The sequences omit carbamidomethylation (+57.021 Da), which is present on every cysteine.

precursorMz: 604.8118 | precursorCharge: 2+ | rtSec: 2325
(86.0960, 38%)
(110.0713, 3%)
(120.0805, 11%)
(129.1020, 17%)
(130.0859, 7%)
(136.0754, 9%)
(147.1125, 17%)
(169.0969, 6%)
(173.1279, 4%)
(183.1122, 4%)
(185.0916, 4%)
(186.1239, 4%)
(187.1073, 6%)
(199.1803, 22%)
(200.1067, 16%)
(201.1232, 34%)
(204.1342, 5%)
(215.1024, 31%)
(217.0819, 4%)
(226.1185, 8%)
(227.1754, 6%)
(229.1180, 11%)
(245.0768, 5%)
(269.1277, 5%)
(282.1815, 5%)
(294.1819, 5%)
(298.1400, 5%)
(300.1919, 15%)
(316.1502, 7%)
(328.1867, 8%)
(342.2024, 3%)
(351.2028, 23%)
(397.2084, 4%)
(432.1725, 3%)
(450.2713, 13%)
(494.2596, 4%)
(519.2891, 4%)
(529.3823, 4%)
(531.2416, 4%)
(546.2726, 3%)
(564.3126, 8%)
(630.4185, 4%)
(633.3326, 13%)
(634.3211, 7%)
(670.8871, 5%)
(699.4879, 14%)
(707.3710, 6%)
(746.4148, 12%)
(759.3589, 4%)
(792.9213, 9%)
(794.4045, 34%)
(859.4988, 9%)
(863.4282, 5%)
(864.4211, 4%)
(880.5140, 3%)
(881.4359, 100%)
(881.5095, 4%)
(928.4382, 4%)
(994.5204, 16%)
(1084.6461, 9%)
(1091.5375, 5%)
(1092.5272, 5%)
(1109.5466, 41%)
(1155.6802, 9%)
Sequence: VELSSENVGFK (0.99)
Mass error: +0.5 ppm
Explained intensity: 34%
Bond coverage: 8 of 10
Protein match: Winged helix-turn-helix domain-containing protein (CUB97_01270, A0A2M8M749)
Position in protein: 29-39
Organism: Prevotella intermedia
Observed mass: 1207.609 Da
Stretches of unproven order: S4-E6
Fragment annotation: 86.0960 -> imm L/I | 120.0805 -> imm F | 129.1020 -> y(1)-H2O+ | 130.0859 -> y(1)-NH3+ | 147.1125 -> y(1)+ | 201.1232 -> a(2)+ | 229.1180 -> b(2)+ | 294.1819 -> y(2)+ | 342.2024 -> b(3)+ | 351.2028 -> y(3)+ | 450.2713 -> y(4)+ | 546.2726 -> y(10)-H2O++ | 564.3126 -> y(5)+ | 759.3589 -> b(7)+ | 1091.5375 -> y(10)-H2O+ | 1092.5272 -> y(10)-NH3+ | 1109.5466 -> y(10)+

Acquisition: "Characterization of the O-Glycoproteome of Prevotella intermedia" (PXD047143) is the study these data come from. In terms of species, the sample is from Prevotella intermedia ATCC 25611 = DSM 20706. Recorded for this sample: strain: ATCC 25611. For digestion, trypsin was used. The mass spectrometer was Orbitrap Fusion Lumos.